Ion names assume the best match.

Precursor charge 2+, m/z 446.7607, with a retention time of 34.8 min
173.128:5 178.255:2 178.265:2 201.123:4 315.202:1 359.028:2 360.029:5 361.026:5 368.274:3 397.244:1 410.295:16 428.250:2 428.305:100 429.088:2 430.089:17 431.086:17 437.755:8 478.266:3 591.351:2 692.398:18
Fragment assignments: 315.202 y3+ | 478.266 y4+ | 591.351 y5+ | 692.398 y6+ | 201.123 b2+ | 397.244 b4-H2O+ | 173.128 a2+ | 437.755 prec-H2O++
Peptide: TVTLYPKA (firm, 98%)
Modifications: none
Chemical formula: C42H69N9O12
Matched intensity: 20%
Bonds covered: 4 of 7
From protein: PDZ and LIM domain protein 3 (PDLIM3, Q53GG5)
Residues: 357-364
Neutral mass: 891.507 Da

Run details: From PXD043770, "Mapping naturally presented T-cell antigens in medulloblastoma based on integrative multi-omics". Sample from Homo sapiens. Sample conditions: material: brain tumor tissue; clinical group: medulloblastoma; extract: HLA class I immunoprecipitation (W6/32). No digest: the peptides were measured without adding a protease. Setup: Orbitrap Fusion Lumos, CID.